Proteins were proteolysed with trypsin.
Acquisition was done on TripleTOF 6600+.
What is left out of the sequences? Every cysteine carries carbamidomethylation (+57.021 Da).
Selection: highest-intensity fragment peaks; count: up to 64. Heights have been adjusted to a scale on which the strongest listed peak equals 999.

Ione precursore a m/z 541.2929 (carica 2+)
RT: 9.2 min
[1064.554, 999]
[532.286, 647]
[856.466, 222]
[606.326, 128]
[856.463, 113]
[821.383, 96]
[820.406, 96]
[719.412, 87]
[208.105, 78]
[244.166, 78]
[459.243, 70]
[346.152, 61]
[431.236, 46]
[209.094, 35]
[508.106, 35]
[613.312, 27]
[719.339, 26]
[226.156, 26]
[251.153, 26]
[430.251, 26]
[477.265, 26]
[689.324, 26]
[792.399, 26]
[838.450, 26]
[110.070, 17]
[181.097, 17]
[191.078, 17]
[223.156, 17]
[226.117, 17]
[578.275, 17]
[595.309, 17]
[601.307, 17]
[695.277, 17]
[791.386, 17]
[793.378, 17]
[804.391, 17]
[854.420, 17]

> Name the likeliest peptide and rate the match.
QPHIFTNPK
Confidence: secure

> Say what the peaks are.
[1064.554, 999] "?"
[532.286, 647] "p-H2O++"
[856.466, 222] "y7+"
[606.326, 128] "y5+"
[856.463, 113] "?"
[821.383, 96] "b7-NH3+"
[820.406, 96] "b7-H2O+"
[719.412, 87] "y6+"
[208.105, 78] "b2-H2O+"
[244.166, 78] "y2+"
[459.243, 70] "b4-NH3+"
[346.152, 61] "b3-NH3+"
[431.236, 46] "?"
[209.094, 35] "b2-NH3+"
[508.106, 35] "?"
[613.312, 27] "?"
[719.339, 26] "?"
[226.156, 26] "y2-H2O+"
[251.153, 26] "int. HI"
[430.251, 26] "?"
[477.265, 26] "y8++"
[689.324, 26] "?"
[792.399, 26] "?"
[838.450, 26] "y7-H2O+"
[110.070, 17] "imm. H"
[181.097, 17] "?"
[191.078, 17] "?"
[223.156, 17] "int. HI-CO"
[226.117, 17] "b2+"
[578.275, 17] "?"
[595.309, 17] "?"
[601.307, 17] "?"
[695.277, 17] "?"
[791.386, 17] "?"
[793.378, 17] "?"
[804.391, 17] "?"
[854.420, 17] "?"

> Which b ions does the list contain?
b2.

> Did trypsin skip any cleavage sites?
There are none.

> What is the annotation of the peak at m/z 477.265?
Peak at m/z 477.265, assigned y8++: the last 8 residues (PHIFTNPK), charge 2+.